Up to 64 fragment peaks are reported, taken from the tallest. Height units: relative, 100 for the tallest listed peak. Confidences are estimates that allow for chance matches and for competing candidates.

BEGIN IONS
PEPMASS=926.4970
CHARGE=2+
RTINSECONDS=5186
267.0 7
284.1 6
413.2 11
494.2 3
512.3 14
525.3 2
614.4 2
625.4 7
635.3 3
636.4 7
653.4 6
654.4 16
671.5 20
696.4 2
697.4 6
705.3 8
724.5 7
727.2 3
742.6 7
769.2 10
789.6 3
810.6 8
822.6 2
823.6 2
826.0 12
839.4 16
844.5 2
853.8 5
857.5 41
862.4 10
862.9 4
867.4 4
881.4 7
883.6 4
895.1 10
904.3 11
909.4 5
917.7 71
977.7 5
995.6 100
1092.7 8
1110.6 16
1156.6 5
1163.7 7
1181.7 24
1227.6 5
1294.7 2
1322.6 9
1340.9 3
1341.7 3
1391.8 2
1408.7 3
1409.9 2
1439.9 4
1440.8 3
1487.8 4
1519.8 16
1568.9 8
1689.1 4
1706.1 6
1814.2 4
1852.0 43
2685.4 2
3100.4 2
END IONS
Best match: TTIQNIADGGANAIVEHK - almost certain, 99%
Modified residues: none
Theoretical neutral mass: 1850.9486 Da
Matched intensity: 70%
From protein: 2-amino-3,7-dideoxy-D-threo-hept-6-ulosonate synthase (aroA2, A0A975GNG0)
Residues: 43-60
Residues the ladder does not order: T1-I3, G9-A11
Fragment annotation:
* 413.2 = y3
* 512.3 = y4
* 625.4 = y5
* 696.4 = y6
* 810.6 = y7
* 995.6 = y10
* 1110.6 = y11
* 1181.7 = y12
* 1294.7 = y13
* 1408.7 = y14
* 769.2 = y15++
* 671.5 = b6
* 742.6 = b7
* 857.5 = b8
* 1156.6 = b12
* 1227.6 = b13
* 1340.9 = b14
* 1439.9 = b15
* 1568.9 = b16
* 1706.1 = b17
* 494.2 = y4-H2O
* 977.7 = y10-H2O
* 1092.7 = y11-H2O
* 1163.7 = y12-H2O
* 1391.8 = y14-NH3
* 1519.8 = y15-NH3
* 653.4 = b6-H2O
* 654.4 = b6-NH3
* 724.5 = b7-H2O
* 839.4 = b8-H2O
* 917.7 = precursor-H2O++
* 1341.7 = b14 13C
* 1409.9 = y14 13C
* 1440.8 = b15 13C

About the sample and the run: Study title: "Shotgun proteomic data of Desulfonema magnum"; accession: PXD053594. The sample was sourced from Desulfonema magnum str. Montpellier. Experimental condition: material: cells; medium: 4-hydroxybenzoate; extract: whole-cell lysate, in-solution tryptic digest (shotgun). Protein cleavage by trypsin. Recorded on Bruker Daltonics amaZon series. Fragment tolerance: 0.5 m/z.